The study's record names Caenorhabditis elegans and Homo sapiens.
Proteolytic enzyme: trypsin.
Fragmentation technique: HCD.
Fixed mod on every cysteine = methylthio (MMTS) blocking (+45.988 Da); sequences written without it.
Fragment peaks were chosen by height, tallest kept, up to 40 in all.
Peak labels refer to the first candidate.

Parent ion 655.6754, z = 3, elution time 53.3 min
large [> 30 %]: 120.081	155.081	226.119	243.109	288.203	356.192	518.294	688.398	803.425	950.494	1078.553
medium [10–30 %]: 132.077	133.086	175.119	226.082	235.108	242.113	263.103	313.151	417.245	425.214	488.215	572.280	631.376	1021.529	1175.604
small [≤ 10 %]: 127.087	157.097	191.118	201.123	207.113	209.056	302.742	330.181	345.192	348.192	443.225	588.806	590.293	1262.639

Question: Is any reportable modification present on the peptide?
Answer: Yes. Mods: deamidation on N12.

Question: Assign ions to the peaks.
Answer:
175.119 → y1 +R
288.203 → y2 +L
417.245 → y3 +E
518.294 → y4 +T
631.376 → y5 +L
688.398 → y6 +G
803.425 → y7 +N[+0.9840]
950.494 → y8 +F
1021.529 → y9 +A
1078.553 → y10 +G
1175.604 → y11 +P
1262.639 → y12 +S
243.109 → b2 +NQ
356.192 → b3 +I
443.225 → b4 +S
590.293 → b5 +F
226.082 → b2-NH3
425.214 → b4-H2O
572.280 → b5-H2O
127.087 → int(PG-CO)
155.081 → int(PG)
201.123 → int(IS)
207.113 → int(SF-CO)
226.119 → int(PGA)
235.108 → int(SF)
242.113 → int(SPG)
263.103 → int(FN[+0.9840])
313.151 → int(SPGA)
330.181 → int(ISF-H2O)
348.192 → int(ISF)
488.215 → int(PGAFN[+0.9840])
120.081 → immonium F

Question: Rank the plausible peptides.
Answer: NQISFISPGAFN[+0.9840]GLTELR (0.99)